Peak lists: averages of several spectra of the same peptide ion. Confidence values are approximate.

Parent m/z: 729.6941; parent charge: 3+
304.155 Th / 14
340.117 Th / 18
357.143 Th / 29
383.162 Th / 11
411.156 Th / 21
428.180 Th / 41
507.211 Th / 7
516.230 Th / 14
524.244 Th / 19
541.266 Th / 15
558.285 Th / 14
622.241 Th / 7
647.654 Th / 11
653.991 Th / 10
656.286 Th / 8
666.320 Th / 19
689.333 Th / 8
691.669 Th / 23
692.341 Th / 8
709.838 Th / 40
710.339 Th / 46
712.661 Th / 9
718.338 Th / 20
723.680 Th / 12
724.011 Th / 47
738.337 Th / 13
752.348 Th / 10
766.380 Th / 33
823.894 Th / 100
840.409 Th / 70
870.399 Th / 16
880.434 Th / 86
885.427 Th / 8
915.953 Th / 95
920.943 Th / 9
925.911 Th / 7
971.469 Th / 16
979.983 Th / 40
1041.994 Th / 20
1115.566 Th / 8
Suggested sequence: NNQAIDLSTDFKPNLPDER (confidence 99%)
Chemical formula: C93H147N27O34 | Bonds covered: 12 of 18
Ions assigned: 823.89: y14++, 915.95: y16++, 880.43: y15++, 840.41: y7, 724.01: precursor-NH3+++, 710.34: y12++ iso1, 428.18: b4, 709.84: y12++, 979.98: y17++, 766.38: y13++, 357.14: b3, 691.67: y18+++, 411.16: b4-NH3, 666.32: y11++, 524.24: b5-NH3, 340.12: b3-NH3, 971.47: y17-NH3++, 541.27: b5, 558.29: y9++, 516.23: y4, 304.16: y2, 723.68: precursor-H2O+++, 752.35: b7-NH3, 1115.57: y9, 656.29: b6

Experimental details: Organism(s): Zea mays. Fragmentation method: CID.